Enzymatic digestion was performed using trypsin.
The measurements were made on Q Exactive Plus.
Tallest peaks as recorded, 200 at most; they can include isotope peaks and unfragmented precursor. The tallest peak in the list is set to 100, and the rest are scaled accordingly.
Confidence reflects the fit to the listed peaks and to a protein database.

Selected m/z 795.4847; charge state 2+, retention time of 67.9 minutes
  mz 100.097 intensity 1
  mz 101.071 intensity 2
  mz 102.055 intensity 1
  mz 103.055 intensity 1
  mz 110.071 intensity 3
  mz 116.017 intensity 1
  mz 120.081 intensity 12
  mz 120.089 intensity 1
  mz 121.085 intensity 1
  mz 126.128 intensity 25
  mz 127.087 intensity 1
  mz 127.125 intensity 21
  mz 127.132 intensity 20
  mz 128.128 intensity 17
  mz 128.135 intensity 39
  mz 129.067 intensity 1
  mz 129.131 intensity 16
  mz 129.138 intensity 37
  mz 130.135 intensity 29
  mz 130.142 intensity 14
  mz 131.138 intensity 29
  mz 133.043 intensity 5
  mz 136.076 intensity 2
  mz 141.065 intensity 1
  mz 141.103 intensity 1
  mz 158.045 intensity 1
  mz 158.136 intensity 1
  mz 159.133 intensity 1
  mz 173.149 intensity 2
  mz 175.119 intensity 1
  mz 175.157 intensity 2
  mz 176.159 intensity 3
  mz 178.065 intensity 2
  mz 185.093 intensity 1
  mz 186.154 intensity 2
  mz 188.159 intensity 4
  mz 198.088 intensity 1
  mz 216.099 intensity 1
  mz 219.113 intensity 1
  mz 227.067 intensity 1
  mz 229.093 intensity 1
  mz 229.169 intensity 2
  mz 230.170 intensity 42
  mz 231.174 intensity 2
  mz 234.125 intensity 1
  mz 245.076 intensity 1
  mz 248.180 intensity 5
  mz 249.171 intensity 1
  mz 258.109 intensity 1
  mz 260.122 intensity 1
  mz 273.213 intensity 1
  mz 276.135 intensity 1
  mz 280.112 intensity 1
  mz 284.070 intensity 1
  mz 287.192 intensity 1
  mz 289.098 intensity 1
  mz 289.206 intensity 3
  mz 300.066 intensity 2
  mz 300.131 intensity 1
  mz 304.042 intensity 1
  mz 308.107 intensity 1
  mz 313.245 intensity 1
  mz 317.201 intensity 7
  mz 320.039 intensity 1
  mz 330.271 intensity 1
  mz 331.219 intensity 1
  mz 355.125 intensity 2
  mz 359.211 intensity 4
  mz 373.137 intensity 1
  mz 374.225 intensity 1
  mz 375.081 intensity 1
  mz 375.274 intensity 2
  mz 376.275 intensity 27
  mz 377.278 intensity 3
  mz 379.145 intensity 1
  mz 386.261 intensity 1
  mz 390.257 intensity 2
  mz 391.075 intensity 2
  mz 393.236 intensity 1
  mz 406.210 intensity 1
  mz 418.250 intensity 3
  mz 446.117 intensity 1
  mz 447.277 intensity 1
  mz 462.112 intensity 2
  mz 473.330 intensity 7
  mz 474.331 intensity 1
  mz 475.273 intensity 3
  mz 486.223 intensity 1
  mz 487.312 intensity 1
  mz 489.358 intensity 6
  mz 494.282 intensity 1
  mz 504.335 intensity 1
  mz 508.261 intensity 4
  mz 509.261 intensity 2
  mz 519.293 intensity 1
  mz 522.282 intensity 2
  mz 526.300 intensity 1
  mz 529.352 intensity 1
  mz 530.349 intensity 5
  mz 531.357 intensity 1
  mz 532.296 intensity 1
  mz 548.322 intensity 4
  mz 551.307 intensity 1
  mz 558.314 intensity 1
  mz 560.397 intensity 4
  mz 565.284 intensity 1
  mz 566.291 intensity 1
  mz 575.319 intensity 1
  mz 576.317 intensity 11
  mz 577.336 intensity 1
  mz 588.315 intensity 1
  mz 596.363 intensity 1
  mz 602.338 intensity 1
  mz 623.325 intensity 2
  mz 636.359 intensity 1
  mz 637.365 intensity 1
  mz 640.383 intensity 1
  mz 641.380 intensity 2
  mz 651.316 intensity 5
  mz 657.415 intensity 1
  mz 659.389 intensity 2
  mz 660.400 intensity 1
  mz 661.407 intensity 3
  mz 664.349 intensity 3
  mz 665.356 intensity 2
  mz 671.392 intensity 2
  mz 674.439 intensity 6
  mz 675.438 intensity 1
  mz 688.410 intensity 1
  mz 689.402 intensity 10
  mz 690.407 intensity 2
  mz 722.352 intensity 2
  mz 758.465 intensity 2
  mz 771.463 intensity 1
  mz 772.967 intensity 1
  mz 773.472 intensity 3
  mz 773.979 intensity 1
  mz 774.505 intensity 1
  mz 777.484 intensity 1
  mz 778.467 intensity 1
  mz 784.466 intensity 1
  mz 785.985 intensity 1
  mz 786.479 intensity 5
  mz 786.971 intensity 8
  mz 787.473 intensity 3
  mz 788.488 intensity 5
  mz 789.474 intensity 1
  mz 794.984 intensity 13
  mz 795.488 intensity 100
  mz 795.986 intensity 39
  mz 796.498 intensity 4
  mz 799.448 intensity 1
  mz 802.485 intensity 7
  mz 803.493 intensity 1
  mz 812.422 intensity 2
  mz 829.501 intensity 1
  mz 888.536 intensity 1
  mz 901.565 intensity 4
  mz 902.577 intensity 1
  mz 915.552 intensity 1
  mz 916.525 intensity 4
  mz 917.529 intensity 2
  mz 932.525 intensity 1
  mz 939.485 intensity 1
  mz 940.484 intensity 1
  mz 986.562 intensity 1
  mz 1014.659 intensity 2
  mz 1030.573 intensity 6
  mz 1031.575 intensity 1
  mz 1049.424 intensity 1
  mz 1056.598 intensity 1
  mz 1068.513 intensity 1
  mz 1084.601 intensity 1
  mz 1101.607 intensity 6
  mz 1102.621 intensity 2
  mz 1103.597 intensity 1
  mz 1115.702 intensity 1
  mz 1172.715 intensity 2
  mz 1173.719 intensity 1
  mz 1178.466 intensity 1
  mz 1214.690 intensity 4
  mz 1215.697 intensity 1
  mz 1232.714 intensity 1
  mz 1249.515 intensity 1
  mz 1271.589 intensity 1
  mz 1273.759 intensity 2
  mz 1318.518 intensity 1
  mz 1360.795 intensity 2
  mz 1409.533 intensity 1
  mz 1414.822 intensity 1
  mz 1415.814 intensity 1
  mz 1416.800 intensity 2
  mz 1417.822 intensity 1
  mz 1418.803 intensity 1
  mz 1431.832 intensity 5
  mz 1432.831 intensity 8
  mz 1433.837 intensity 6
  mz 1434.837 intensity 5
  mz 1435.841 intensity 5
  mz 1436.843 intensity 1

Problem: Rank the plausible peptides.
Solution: [TMT6plex]-STGTLLNNAIK[TMT6plex] (very strong)

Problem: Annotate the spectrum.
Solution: 376.28 is y1+, 489.36 is y2+, 560.40 is y3+, 674.44 is y4+, 788.49 is y5+, 901.57 is y6+, 1014.66 is y7+, 1115.70 is y8+, 1172.72 is y9+, 1273.76 is y10+, 317.20 is b1+, 418.25 is b2+, 475.27 is b3+, 576.32 is b4+, 689.40 is b5+, 802.49 is b6+, 916.53 is b7+, 1030.57 is b8+, 1101.61 is b9+, 1214.69 is b10+, 657.42 is y4-NH3+, 771.46 is y5-NH3+, 558.31 is b4-H2O+, 671.39 is b5-H2O+, 784.47 is b6-H2O+, 289.21 is a1+, 390.26 is a2+, 447.28 is a3+, 548.32 is a4+, 661.41 is a5+, 888.54 is a7+, 786.48 is parent-H2O++, 786.97 is parent-NH3++, 795.49 is parent++, 229.09 is internal NN, 260.12 is internal TGT, 300.13 is internal NNA, 230.17 is whole tag, 126.13 is tag reporter, 127.13 is tag reporter, 127.13 is tag reporter, 128.13 is tag reporter, 128.14 is tag reporter, 129.13 is tag reporter, 129.14 is tag reporter, 130.14 is tag reporter, 130.14 is tag reporter, 131.14 is tag reporter, 231.17 is whole tag 13C, 377.28 is y1+ 13C, 675.44 is y4+ 13C, 690.41 is b5+ 13C, 787.47 is parent-NH3++ 13C, 795.99 is parent++ 13C, 803.49 is b6+ 13C, 917.53 is b7+ 13C, 1031.58 is b8+ 13C, 1173.72 is y9+ 13C, 1215.70 is b10+ 13C

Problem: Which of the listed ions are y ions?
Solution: y1, y2, y3, y4, y5, y6, y7, y8, y9 and y10.

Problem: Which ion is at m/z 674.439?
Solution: That peak, m/z 674.439, is y4+: the last 4 residues (NAIK), charge 1+.

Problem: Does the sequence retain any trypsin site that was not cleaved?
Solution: There are none.